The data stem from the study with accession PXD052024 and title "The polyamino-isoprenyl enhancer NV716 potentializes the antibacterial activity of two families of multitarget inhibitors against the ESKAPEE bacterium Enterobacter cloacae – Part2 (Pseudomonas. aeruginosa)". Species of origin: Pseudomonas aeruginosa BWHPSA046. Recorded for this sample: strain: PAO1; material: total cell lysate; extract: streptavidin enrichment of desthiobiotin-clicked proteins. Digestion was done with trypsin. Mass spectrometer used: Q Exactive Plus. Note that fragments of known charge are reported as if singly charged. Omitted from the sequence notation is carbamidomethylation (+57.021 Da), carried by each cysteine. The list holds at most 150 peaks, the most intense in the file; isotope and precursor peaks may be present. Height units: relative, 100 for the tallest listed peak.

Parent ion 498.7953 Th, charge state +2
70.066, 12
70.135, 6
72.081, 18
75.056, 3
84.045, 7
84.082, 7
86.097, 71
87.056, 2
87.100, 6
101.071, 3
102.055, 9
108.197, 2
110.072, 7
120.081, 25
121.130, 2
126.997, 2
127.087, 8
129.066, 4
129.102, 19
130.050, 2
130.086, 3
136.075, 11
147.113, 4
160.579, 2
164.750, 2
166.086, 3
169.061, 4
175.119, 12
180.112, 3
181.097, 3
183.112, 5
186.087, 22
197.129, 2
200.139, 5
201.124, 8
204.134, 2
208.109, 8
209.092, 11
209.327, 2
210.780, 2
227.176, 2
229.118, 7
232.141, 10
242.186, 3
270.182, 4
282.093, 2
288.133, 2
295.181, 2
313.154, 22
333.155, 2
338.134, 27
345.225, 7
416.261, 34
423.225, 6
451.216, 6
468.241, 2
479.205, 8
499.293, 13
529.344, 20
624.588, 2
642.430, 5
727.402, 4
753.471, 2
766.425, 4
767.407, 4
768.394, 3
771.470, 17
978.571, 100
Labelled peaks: 175.119 y1, 232.141 y2, 345.225 y3, 416.261 y4, 529.344 y5, 642.430 y6, 771.470 y7, 468.241 b4, 208.109 b2-H2O, 209.092 b2-NH3, 338.134 b3-NH3, 451.216 b4-NH3, 101.071 a1, 70.066 immonium P, 84.045 immonium E-H2O, 86.097 immonium L/I, 102.055 immonium E, 87.100 immonium L/I isotope
Likeliest peptide: QPELLALGR (prob. 99%)
Modified residues: none
Elemental formula: C44H77N13O13
Monoisotopic mass: 995.5764 Da
Error: -0.3 ppm
Neutral mass: 995.576 Da
Residues the ladder does not order: Q1-P2